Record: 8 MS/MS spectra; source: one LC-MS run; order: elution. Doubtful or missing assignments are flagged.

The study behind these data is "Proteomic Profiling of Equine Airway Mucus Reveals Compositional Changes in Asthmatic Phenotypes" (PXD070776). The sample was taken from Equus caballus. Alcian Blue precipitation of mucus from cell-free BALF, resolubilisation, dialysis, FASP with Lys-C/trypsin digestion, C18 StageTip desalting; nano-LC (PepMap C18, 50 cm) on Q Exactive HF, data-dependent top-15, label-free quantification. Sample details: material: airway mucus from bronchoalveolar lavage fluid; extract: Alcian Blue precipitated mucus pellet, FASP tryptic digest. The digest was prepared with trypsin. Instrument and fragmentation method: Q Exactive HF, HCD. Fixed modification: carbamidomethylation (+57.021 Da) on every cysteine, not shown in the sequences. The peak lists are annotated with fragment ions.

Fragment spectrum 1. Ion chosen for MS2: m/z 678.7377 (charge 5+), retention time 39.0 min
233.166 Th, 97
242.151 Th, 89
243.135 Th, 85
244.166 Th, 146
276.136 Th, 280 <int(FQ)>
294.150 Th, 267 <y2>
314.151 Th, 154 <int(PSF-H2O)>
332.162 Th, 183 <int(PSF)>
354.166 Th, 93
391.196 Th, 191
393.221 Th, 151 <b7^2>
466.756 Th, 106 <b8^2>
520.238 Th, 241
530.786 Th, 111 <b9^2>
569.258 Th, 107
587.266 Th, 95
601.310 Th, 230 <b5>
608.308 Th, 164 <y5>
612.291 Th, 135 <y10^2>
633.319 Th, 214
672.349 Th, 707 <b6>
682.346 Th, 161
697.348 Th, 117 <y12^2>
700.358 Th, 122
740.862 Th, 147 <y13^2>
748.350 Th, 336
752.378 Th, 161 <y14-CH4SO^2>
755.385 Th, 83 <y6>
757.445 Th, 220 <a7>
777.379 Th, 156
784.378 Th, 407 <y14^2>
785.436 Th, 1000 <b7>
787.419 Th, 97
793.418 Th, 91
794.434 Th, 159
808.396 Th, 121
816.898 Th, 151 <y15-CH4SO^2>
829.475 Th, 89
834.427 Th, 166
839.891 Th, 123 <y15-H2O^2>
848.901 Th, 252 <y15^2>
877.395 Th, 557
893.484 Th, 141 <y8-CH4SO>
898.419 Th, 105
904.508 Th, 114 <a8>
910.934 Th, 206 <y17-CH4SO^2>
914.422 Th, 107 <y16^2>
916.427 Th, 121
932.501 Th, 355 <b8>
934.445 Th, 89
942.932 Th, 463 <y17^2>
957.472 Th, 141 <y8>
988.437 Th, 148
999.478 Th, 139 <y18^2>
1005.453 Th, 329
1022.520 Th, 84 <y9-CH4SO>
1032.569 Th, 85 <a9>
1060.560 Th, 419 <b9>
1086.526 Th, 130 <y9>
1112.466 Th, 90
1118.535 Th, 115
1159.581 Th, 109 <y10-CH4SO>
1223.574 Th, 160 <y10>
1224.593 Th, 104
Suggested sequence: FRAPEALFQPSFLGMESSGIHETTFNSIM(ox)K at M+1, 99%
Theoretical neutral mass: 3387.6268 Da
Observed mass: 3388.652 Da (M+1 peak)
Residues whose order the peaks leave open: F1-E5, P10-F12, G19-I20, N26-I28, M29-K30

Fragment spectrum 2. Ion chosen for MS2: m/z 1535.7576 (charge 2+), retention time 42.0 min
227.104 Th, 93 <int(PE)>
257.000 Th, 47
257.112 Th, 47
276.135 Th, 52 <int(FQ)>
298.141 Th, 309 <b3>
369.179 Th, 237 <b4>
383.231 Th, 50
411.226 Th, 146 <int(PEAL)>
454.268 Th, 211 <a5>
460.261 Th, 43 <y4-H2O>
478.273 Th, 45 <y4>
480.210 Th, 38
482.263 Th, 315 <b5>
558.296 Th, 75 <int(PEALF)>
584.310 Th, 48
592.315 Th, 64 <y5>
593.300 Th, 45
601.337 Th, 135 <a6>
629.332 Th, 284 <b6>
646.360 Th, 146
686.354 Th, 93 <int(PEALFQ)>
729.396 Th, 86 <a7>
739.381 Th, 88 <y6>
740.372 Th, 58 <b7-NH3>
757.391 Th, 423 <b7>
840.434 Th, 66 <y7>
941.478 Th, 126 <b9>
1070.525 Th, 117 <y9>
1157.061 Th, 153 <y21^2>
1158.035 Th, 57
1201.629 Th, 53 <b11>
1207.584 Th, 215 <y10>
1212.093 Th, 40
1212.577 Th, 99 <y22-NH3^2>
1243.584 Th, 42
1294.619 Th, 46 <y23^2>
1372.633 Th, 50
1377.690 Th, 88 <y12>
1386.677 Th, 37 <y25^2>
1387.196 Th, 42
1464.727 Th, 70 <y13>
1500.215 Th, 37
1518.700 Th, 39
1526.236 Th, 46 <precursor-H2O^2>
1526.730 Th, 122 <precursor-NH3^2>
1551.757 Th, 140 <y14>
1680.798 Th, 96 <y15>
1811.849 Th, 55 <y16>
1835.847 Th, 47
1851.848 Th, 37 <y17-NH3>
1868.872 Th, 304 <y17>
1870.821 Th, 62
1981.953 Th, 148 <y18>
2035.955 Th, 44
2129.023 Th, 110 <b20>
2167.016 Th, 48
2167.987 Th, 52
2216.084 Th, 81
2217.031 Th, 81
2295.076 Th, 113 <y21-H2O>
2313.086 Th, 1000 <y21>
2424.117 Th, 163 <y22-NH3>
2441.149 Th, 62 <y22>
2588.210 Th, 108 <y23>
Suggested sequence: APEALFQPSFLGMESSGIHETTFNSIMK at M+1, 99%
Theoretical neutral mass: 3068.4623 Da
Observed mass: 3069.501 Da (M+1 peak)
Residues whose order the peaks leave open: A1-E3, P8-S9, G17-I18, S25-K28

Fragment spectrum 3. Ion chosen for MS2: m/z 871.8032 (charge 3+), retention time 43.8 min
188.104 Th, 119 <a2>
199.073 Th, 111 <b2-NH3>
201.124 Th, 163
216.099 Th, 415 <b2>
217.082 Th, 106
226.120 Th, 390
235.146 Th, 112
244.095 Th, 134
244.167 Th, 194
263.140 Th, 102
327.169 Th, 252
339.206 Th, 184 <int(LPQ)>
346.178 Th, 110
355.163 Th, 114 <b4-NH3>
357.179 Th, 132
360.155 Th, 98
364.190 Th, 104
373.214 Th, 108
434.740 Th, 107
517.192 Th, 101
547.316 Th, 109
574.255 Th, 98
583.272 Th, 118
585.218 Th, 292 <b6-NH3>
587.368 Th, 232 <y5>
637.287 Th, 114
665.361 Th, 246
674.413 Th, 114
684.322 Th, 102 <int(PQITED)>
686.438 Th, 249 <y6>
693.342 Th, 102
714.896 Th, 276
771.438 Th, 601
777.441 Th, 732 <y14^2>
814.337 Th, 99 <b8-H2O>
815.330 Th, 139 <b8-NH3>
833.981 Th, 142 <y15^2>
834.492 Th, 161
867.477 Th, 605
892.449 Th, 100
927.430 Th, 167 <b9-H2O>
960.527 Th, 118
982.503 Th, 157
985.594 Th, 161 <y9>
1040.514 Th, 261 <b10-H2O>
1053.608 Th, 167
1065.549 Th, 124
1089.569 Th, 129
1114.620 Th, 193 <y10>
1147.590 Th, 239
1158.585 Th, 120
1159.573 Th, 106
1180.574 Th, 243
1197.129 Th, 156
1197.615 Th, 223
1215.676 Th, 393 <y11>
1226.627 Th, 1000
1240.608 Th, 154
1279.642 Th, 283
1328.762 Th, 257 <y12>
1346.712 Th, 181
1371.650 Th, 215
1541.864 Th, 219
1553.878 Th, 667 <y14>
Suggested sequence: QSGVDDMVLLPQITEDAIVGNLRK at M+2, 90%
Theoretical neutral mass: 2610.3687 Da
Protein match: Myosin IF (MYO1F, A0A9L0TSY5)
Observed mass: 2612.388 Da (M+2 peak)
Residues whose order the peaks leave open: Q1-S2, G3-L9, P11-Q12, D16-I18, G20-K24

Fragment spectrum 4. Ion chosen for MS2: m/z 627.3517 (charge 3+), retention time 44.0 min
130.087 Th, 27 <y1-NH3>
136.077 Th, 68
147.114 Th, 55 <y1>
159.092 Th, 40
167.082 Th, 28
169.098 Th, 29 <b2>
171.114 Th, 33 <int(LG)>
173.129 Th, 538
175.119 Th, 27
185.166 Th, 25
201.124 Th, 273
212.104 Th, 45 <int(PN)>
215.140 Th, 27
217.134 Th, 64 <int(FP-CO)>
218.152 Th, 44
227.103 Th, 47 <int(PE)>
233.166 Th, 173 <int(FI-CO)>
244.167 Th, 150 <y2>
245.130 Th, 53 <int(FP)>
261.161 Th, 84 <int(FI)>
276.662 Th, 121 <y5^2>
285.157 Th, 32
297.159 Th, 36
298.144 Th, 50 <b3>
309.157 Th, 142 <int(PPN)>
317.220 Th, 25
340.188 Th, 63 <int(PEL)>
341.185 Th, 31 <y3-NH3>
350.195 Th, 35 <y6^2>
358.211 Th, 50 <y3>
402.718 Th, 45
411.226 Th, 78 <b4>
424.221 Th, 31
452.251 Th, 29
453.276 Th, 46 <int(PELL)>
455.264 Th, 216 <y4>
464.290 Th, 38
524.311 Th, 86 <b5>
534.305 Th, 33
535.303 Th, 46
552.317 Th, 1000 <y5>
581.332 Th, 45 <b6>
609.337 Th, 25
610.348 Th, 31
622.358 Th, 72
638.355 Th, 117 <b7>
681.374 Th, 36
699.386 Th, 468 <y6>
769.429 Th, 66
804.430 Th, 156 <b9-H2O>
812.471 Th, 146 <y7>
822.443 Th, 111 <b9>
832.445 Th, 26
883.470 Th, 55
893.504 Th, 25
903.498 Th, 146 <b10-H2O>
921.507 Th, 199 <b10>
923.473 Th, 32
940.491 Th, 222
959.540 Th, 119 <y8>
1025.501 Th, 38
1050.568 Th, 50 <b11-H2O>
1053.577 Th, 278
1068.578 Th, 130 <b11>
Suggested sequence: APELLGGPSVFIFPPNPK, 99%
Theoretical neutral mass: 1879.0244 Da
Precursor mass error: +4.7 ppm
Observed mass: 1879.033 Da
Specificity: one end was not made by the enzyme
Residues whose order the peaks leave open: A1-P2, P8-S9

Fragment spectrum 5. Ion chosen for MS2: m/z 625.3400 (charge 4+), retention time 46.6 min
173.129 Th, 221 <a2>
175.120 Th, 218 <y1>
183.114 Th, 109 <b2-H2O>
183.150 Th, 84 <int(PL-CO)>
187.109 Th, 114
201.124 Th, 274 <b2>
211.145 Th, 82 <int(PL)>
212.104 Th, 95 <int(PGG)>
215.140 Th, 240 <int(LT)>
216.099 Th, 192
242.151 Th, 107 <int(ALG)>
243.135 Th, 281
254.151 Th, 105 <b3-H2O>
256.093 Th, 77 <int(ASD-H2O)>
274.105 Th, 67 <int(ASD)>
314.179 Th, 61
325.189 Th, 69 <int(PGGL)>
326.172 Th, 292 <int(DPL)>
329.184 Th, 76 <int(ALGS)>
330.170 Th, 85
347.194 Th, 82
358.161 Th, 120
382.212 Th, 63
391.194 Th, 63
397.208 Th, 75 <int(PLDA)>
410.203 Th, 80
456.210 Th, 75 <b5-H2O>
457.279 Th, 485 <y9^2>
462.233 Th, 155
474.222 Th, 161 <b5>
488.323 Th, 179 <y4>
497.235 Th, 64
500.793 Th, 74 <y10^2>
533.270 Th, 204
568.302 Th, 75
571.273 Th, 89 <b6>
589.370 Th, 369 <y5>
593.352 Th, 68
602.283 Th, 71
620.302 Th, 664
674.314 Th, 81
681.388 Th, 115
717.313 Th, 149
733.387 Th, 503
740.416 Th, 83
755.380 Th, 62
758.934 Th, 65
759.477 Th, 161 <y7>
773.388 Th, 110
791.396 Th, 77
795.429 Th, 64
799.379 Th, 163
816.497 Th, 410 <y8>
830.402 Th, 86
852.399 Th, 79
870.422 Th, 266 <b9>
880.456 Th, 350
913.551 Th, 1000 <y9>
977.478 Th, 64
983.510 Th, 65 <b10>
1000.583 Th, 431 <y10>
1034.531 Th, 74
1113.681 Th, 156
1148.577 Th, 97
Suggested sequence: VTASDPLDALGSEGALSPGGLTSLLR at M+1, 99%
Theoretical neutral mass: 2496.3071 Da
Protein match: C4a anaphylatoxin (LOC100059239, A0A9L0R7H5)
Observed mass: 2497.331 Da (M+1 peak)
Residues whose order the peaks leave open: V1-T2, A3-D5, L7-A9, G11-L16, G20-L21, S23-L25

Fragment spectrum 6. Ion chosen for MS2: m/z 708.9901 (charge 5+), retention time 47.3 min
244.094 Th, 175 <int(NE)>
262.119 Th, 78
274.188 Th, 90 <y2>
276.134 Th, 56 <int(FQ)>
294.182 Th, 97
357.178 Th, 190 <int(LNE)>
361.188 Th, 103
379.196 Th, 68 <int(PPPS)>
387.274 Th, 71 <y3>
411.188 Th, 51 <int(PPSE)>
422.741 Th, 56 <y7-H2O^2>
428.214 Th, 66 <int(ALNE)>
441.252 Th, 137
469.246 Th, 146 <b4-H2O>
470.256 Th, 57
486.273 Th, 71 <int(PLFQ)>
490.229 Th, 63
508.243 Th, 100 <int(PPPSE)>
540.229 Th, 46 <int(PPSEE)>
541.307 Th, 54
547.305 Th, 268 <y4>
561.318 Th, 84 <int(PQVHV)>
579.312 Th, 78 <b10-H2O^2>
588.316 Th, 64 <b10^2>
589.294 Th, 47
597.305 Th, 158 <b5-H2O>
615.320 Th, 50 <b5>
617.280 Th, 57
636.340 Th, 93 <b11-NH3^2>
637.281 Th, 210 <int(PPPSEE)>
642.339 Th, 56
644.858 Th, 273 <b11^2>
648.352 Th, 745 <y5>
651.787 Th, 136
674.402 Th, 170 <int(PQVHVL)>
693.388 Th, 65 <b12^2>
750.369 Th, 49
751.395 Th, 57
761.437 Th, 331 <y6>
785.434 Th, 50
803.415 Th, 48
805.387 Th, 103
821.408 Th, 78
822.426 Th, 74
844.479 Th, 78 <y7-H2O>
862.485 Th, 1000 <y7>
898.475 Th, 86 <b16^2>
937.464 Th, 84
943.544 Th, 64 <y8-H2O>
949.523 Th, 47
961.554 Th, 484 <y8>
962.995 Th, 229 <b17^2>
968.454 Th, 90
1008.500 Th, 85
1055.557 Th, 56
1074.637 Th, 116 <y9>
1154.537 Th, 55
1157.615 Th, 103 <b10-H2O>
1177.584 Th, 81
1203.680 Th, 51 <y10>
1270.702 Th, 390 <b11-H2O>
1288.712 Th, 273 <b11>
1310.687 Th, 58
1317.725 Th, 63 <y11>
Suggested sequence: EPLFQPQVHVLPPPSEELALNELVTLTCLVR at M+2, 98%
Theoretical neutral mass: 3537.8905 Da
Observed mass: 3539.914 Da (M+2 peak)
Residues whose order the peaks leave open: E1-Q5, P6-V10, P13-E16, L18-L20, V30-R31

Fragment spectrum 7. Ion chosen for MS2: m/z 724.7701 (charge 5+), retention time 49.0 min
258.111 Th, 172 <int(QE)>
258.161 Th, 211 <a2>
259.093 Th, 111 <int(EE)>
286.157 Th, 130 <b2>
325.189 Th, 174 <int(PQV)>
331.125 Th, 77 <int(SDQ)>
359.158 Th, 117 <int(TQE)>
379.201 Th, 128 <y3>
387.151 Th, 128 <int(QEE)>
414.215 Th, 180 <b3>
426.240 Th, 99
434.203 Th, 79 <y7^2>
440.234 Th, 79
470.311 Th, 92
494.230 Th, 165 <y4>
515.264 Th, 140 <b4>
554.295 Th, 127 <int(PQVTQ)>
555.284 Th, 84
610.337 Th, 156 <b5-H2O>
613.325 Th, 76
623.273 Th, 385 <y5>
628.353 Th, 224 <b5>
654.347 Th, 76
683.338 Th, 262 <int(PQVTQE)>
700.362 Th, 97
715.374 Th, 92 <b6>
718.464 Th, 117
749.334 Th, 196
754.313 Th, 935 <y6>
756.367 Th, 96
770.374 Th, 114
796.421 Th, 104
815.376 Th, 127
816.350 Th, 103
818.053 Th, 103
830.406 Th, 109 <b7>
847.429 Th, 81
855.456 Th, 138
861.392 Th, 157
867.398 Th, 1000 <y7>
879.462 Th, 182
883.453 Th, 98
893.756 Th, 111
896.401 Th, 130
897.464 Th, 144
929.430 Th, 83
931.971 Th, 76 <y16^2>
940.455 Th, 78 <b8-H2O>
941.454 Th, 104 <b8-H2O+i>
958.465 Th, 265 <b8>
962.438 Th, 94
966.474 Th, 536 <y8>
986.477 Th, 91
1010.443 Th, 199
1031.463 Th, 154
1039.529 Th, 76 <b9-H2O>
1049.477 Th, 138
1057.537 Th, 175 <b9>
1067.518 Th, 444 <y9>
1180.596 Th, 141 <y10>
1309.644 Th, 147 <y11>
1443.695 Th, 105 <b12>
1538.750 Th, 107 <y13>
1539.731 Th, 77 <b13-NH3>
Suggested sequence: WVQTLSDQVQEELLSPQVTQELTVLMEDTMK at M+1, 98%
Theoretical neutral mass: 3617.7845 Da
Protein match: Apolipoprotein E (APOE, F6VBP9)
Observed mass: 3618.814 Da (M+1 peak)
Residues whose order the peaks leave open: W1-V2, Q10-E12, L13-S15, P16-V18, T19-Q20, T29-K31

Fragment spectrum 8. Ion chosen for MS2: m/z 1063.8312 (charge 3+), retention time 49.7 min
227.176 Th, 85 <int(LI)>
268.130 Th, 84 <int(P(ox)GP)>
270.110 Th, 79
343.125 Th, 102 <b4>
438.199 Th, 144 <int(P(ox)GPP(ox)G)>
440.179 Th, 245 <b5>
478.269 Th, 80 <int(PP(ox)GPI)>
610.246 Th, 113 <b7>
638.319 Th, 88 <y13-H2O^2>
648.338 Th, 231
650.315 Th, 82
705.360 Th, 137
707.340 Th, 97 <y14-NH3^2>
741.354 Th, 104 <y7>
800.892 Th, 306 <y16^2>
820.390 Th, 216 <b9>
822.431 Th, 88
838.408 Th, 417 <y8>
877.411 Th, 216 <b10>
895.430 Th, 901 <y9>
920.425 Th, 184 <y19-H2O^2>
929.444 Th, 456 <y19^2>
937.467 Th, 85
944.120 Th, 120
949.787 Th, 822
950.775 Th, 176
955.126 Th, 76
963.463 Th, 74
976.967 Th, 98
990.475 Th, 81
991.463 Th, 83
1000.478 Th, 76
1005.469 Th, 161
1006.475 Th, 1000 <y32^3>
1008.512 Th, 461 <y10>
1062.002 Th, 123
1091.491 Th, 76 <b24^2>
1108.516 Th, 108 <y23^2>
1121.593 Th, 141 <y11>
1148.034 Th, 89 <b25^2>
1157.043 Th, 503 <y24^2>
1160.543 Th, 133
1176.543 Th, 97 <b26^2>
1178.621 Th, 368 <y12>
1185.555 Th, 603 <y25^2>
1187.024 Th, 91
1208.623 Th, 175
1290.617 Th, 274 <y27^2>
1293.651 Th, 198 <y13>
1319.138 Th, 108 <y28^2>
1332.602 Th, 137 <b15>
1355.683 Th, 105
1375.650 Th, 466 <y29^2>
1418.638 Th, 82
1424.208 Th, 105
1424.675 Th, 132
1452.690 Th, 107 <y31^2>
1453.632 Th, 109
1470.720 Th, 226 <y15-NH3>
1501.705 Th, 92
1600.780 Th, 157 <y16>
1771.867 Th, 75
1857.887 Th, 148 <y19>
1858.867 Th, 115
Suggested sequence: GDP(ox)GPP(ox)GPIGPP(ox)GGMP(ox)GSP(ox)GHDGLIGPP(ox)GP(ox)PGER, 55%; else GDP(ox)GPP(ox)GPIGPPGGM(ox)P(ox)GSP(ox)GHDGLIGPP(ox)GPP(ox)GER, 15%; else something else, 30%
Too few site-determining ions to place the modification firmly.
Observed mass: 3188.472 Da